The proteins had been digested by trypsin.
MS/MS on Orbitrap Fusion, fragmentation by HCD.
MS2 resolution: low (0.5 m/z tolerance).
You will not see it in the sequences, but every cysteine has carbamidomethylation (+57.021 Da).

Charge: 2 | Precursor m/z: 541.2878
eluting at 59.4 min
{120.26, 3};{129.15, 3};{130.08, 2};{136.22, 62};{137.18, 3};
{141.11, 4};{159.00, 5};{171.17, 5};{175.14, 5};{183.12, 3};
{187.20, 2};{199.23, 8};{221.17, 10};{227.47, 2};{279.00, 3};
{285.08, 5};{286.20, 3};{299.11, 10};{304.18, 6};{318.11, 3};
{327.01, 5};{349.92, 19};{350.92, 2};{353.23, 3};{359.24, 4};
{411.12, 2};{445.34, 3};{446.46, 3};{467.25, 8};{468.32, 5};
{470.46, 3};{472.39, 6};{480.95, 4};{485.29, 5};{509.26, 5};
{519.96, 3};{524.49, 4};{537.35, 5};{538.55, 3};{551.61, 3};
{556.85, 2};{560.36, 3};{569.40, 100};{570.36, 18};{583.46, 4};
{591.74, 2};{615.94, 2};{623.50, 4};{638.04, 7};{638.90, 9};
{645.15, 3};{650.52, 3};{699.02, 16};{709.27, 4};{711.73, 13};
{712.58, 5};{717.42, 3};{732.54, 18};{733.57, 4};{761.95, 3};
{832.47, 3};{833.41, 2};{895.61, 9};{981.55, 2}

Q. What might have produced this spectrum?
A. ADYYPLLAR (almost certain, 99%)

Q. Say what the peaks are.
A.
136.22  imm. Y
175.14  y1+
187.20  b2+
349.92  b3+
350.92  b3+ isotope
359.24  y3+
472.39  y4+
569.40  y5+
570.36  y5+ isotope
732.54  y6+
733.57  y6+ isotope
895.61  y7+

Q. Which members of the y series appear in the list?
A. y1, y3, y4, y5, y6 and y7.

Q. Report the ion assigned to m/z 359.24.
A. The ion y3+ accounts for m/z 359.24: the last 3 residues (LAR), charge 1+.

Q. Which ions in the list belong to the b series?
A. b2 and b3.

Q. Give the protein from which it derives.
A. Histidine kinase (KEC54_05010, A0AAX3WL86), residues 2 to 10.